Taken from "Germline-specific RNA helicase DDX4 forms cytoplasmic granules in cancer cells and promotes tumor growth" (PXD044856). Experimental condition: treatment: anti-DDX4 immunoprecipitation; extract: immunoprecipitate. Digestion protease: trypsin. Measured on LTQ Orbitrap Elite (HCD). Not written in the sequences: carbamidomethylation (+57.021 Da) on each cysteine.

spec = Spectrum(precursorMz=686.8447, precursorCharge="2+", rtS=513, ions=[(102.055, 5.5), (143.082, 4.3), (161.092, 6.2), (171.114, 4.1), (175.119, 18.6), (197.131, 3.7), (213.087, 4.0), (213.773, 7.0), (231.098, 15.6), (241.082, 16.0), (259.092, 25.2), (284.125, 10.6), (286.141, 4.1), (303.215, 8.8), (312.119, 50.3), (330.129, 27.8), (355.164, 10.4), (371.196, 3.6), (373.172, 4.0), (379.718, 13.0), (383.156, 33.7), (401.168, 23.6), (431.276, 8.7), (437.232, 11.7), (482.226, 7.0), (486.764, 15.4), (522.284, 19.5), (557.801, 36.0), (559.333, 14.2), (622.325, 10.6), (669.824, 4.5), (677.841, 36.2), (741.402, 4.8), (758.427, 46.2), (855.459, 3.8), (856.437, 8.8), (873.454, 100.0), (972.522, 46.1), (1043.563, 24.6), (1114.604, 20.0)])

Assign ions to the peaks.
mz,ion
102.055,a1
143.082,int. AA
171.114,int. AV
175.119,y1
231.098,a2
241.082,b2-H2O
259.092,b2
286.141,int. AVD
303.215,y2
312.119,b3-H2O
330.129,b3
371.196,int. EAAV
373.172,a4
379.718,y6^2
383.156,b4-H2O
401.168,b4
431.276,y3
437.232,y7^2
482.226,b5-H2O
486.764,y8^2
522.284,y9^2
557.801,y10^2
559.333,y4
622.325,y11^2
677.841,precursor-H2O^2
741.402,y6-NH3
758.427,y6
856.437,y7-NH3
873.454,y7
972.522,y8
1043.563,y9
1114.604,y10

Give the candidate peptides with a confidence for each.
- EEAAVDAQQQKR 0.99

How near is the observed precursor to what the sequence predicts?
With a calculated m/z of 686.8444, the error comes to +0.4 ppm.

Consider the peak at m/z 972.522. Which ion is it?
The peak at m/z 972.522 is assigned to y8, which represents the last 8 residues (VDAQQQKR), charge 1+.